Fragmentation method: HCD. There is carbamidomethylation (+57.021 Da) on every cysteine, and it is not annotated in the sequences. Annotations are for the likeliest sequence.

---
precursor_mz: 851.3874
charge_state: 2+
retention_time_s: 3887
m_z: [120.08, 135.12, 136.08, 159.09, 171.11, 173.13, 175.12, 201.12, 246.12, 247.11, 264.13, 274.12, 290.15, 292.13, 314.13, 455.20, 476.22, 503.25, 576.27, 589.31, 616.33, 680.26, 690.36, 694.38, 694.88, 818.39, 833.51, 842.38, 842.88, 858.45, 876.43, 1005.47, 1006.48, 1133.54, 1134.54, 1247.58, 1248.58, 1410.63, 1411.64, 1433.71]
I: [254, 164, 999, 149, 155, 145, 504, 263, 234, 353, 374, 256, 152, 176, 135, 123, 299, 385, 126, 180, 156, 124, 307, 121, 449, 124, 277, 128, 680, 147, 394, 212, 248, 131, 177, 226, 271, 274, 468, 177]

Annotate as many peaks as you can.
175.12 (y1) | 290.15 (y2) | 476.22 (y3) | 589.31 (y4) | 690.36 (y5) | 876.43 (y6) | 1005.47 (y7) | 503.25 (y7 2+) | 1133.54 (y8) | 1247.58 (y9) | 1410.63 (y10) | 292.13 (b2) | 274.12 (b2-H2O) | 680.26 (b5-NH3) | 264.13 (a2) | 842.38 (prec-H2O 2+) | 842.88 (prec-NH3 2+) | 136.08 (Y immonium) | 159.09 (W immonium) | 1006.48 (y7 isotope) | 1134.54 (y8 isotope) | 1248.58 (y9 isotope) | 1411.64 (y10 isotope)

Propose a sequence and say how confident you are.
QYYNQEWTLWDR
Assignment confidence: 99%

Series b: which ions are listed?
b2.

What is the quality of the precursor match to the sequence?
Taking 851.3864 as the calculated m/z, the error equals +1.1 ppm.

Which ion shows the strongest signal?
m/z 136.08 represents Y immonium, namely the immonium ion of tyrosine.